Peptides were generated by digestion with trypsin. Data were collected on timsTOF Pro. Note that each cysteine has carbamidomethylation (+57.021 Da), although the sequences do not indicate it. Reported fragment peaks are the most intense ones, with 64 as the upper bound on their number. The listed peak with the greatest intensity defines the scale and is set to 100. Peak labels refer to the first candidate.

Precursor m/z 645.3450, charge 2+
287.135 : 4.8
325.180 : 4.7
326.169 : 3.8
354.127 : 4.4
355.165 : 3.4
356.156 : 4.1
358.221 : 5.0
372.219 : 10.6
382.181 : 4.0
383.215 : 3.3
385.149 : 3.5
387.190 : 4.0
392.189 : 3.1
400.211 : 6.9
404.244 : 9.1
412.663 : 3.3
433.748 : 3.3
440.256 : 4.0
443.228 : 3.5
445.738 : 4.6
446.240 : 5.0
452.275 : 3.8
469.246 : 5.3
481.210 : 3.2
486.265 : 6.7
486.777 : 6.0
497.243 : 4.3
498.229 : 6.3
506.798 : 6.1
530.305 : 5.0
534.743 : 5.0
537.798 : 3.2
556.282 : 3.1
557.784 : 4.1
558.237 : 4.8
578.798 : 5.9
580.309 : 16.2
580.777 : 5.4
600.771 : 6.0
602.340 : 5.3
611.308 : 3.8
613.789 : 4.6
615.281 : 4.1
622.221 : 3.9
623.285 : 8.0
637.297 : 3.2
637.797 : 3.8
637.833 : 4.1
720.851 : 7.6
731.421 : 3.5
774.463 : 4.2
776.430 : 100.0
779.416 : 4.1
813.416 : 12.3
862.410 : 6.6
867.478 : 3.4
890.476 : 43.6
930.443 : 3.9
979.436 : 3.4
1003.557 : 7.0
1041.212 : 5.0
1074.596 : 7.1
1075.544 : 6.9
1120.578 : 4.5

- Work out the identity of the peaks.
  580.309 is y4, 776.430 is y6, 890.476 is y7, 445.738 is y7 2+, 1003.557 is y8, 1074.596 is y9, 537.798 is y9 2+, 287.135 is b4, 400.211 is b5, 611.308 is b7, 497.243 is b6-NH3, 326.169 is int. PVE, 446.240 is y7 2+ 13C

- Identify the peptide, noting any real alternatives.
  * SGAALNPVELYR [99%]